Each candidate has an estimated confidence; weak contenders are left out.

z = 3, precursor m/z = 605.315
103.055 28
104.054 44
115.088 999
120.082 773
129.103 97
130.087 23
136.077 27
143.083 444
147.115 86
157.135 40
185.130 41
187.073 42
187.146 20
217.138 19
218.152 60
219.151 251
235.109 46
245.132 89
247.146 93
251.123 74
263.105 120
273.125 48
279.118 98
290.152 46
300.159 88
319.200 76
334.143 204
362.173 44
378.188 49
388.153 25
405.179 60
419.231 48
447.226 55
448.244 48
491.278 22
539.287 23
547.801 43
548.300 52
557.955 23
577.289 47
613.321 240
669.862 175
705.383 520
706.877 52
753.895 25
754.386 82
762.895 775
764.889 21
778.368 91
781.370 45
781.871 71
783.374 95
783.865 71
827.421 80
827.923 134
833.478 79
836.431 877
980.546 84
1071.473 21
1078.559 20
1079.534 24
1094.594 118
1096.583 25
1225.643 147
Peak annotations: y1 +K 147.12 | y2 +A 218.15 | y3 +T 319.20 | y4 +E 448.24 | y5 +E 577.29 | y6 +K 705.38 | y7 +K 833.48 | y8 +F 980.55 | y9 +N 1094.59 | y9++ 547.80 | y10 +M 1225.64 | y10++ 613.32 | y11++ +I 669.86 | y13++ +DA 762.90 | y14++ +F 836.43 | y14+++ 557.96 | b1 +(carb)-V 143.08 | b2 +F 290.15 | b3 +D 405.18 | y1-H2O 129.10 | y1-NH3 130.09 | y9-NH3++ 539.29 | y13-H2O++ 753.90 | y13-NH3++ 754.39 | y14-H2O++ 827.42 | y14-NH3++ 827.92 | a1 115.09 | internal-AI-CO 157.14 | internal-AI 185.13 | internal-DA 187.07 | internal-IM-CO 217.14 | internal-FD-CO 235.11 | internal-IM 245.13 | internal-FD 263.11 | internal-DAI 300.16 | internal-FDA 334.14 | internal-FDAI 447.23 | immonium M 104.05 | immonium F 120.08 | y9++ isotope 548.30
Putative peptide: (carb)-VFDAIMNFKKEETAK (confidence 0.99)
Elemental formula: C81H128N20O25S; Calculated mass: 1812.9080 Da; Bond coverage: 14 of 14; From protein: Elongation factor 2 (EEF2, P13639); Residues: 300-314; Observed mass: 1812.923 Da; Residues whose order the peaks leave open: none

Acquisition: Organism(s): Homo sapiens. Sample conditions: extract: whole proteome; method: triplex SILAC (light/medium/heavy), basic reversed-phase fractionation, Q Exactive; silac mix: light lenalidomide 1 uM, medium lenalidomide 10 uM, heavy DMSO; fraction: 03. Digestion: trypsin. Tandem mass spectra were obtained by HCD.